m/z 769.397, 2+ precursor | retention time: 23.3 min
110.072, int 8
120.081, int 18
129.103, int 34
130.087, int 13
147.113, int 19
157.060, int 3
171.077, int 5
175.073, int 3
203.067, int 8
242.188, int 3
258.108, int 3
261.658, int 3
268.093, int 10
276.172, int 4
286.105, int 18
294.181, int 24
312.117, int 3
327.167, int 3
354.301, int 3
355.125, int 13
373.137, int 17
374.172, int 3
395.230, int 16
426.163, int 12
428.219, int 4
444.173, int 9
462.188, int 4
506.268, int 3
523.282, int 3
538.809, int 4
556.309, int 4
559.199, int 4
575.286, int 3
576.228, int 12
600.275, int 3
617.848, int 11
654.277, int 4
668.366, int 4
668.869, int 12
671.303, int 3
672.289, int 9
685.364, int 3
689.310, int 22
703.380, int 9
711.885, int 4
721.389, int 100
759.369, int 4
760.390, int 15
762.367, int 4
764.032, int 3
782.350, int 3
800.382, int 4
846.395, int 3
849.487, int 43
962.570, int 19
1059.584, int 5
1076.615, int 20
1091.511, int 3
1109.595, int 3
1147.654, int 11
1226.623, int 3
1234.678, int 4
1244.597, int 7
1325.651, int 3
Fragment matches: 147.113 (y1+ +K) | 294.181 (y2+ +F) | 395.230 (y3+ +T) | 523.282 (y4+ +Q) | 721.389 (y6+ +PT) | 849.487 (y7+ +K) | 962.570 (y8+ +L) | 1076.615 (y9+ +N) | 538.809 (y9++) | 1147.654 (y10+ +A) | 1234.678 (y11+ +S) | 617.848 (y11++) | 668.366 (y12++ +T) | 711.885 (y13++ +S) | 203.067 (b2+ +DS) | 462.188 (b5+ +TSA) | 576.228 (b6+ +N) | 689.310 (b7+ +L) | 129.103 (y1-H2O+) | 130.087 (y1-NH3+) | 276.172 (y2-H2O+) | 506.268 (y4-NH3+) | 703.380 (y6-H2O+) | 1059.584 (y9-NH3+) | 286.105 (b3-H2O+) | 373.137 (b4-H2O+) | 444.173 (b5-H2O+) | 559.199 (b6-NH3+) | 671.303 (b7-H2O+) | 672.289 (b7-NH3+) | 800.382 (b8-NH3+) | 175.073 (a2+) | 760.390 (prec-H2O++) | 242.188 (internal LK) | 327.167 (internal PTQ) | 575.286 (internal PTQTF) | 120.081 (imm F)
Suggested sequence: DSTSANLKPTQTFK
Confidence: 99%
Could also be: none
Monoisotopic mass: 1536.7784 Da
Matched intensity: 79%
Bond coverage: 12 of 13
Observed mass: 1536.779 Da
Order taken from the database: P9-T10

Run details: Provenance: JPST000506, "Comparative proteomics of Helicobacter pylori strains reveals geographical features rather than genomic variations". Experimental condition: organism: Helicobacter pylori. Cleavage enzyme: trypsin.